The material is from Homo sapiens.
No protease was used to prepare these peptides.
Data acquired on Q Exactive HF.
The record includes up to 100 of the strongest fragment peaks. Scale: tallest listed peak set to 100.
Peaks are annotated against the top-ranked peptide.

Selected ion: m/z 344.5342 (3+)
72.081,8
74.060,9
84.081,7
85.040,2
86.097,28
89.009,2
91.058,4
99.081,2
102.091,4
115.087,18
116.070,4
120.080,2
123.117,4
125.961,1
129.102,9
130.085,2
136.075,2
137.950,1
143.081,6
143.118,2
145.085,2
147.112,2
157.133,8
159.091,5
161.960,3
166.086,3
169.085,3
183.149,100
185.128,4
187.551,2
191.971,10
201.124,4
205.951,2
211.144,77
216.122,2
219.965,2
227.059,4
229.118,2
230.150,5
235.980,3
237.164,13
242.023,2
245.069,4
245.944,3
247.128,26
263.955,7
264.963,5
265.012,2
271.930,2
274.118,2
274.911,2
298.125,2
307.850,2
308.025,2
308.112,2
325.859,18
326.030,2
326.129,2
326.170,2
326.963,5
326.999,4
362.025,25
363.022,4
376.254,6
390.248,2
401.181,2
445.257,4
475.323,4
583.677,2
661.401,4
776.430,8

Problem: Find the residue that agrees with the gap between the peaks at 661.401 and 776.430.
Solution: gap=115.029; residue=aspartate (D); residue mass=115.027

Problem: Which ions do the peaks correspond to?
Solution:
86.097 immonium L/I
115.087 a2
129.102 y1-18
74.060 y1^2
72.081 immonium V
776.430 y6
84.081 immonium K-17
143.081 b2
376.254 y3
159.091 immonium W
445.257 y7^2
475.323 y4
661.401 y5
147.112 y1
130.085 y1-17

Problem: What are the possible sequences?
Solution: AALDWVTKK
Confidence: 99%

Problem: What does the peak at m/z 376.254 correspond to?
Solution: That's y3 at m/z 376.254, in other words the last 3 residues (TKK), charge 1+.

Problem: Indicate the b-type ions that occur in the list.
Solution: b2.

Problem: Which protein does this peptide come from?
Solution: WD repeat-containing protein 46 (WDR46, O15213), residues 220 to 228.

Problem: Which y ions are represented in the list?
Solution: y1, y3, y4, y5, y6 and y7.